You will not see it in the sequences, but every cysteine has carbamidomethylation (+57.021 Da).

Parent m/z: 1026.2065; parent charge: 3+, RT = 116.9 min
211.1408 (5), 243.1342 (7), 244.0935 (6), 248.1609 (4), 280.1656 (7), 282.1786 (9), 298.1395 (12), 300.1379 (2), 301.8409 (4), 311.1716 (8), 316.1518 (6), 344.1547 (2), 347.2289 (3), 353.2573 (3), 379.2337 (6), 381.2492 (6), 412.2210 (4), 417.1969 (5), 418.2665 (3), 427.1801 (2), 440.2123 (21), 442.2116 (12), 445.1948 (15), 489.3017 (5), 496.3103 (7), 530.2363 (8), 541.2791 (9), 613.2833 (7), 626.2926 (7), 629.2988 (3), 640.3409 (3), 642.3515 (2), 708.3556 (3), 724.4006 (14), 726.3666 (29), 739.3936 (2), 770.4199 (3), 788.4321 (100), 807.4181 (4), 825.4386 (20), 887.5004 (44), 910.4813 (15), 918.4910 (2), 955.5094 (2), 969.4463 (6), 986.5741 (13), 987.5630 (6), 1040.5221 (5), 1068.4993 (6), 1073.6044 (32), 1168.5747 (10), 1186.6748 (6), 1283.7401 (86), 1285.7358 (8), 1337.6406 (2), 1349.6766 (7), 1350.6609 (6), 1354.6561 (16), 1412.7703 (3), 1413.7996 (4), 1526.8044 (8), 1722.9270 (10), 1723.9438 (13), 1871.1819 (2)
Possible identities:
1. N[Deamidated]SLEPAIVSGAQWPVNEPLSVVPAMAAVTK [fairly confident]
PTMs: deamidation on N1
Calculated mass: 3075.5951 Da
Intensity explained: 81%
Bond coverage: 20 of 29
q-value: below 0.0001
From protein: Luciferase-like domain-containing protein (SMACR_08553, A0A8S9A1G6)
Position in protein: 81-110
Order taken from the database: N1-L3, P5-A6, S9-A11, P14-V15, P23-M25, T29-K30
Peak labels: y2 +TK = 248.1609 | y3 +V = 347.2289 | y4 +A = 418.2665 | y5 +A = 489.3017 | y8 +PAM = 788.4321 | y9 +V = 887.5004 | y10 +V = 986.5741 | y11 +S = 1073.6044 | y12 +L = 1186.6748 | y13 +P = 1283.7401 | y14 +E = 1412.7703 | y15 +N = 1526.8044 | y17 +PV = 1722.9270 | b3 +N[Deamidated]SL = 316.1518 | b4 +E = 445.1948 | b6 +PA = 613.2833 | b7 +I = 726.3666 | b8 +V = 825.4386 | b11 +SGA = 1040.5221 | b12 +Q = 1168.5747 | b13 +W = 1354.6561 | y8-H2O = 770.4199 | b3-H2O = 298.1395 | b4-H2O = 427.1801 | b7-H2O = 708.3556 | b8-H2O = 807.4181 | b13-NH3 = 1337.6406 | a4 = 417.1969 | int(LE) = 243.1342 | int(NE) = 244.0935 | int(PAI) = 282.1786 | int(PAM) = 300.1379 | int(PVN) = 311.1716 | int(SGAQ) = 344.1547 | int(PAIV) = 381.2492 | int(PVNE) = 440.2123 | int(PAMAA) = 442.2116 | int(PLSVV) = 496.3103 | int(PAMAAV) = 541.2791 | y17 isotope = 1723.9438

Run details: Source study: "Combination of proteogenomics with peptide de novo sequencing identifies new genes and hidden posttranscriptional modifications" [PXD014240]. The biological source of the sample is Sordaria macrospora. Sample conditions: strain: R19027 (wild type); genotype: wild type; genome: PRJNA391581; material: mycelium; time: 7 days; medium: BMM liquid medium; method: trypsin digestion, pH 8. Proteins were proteolysed with trypsin.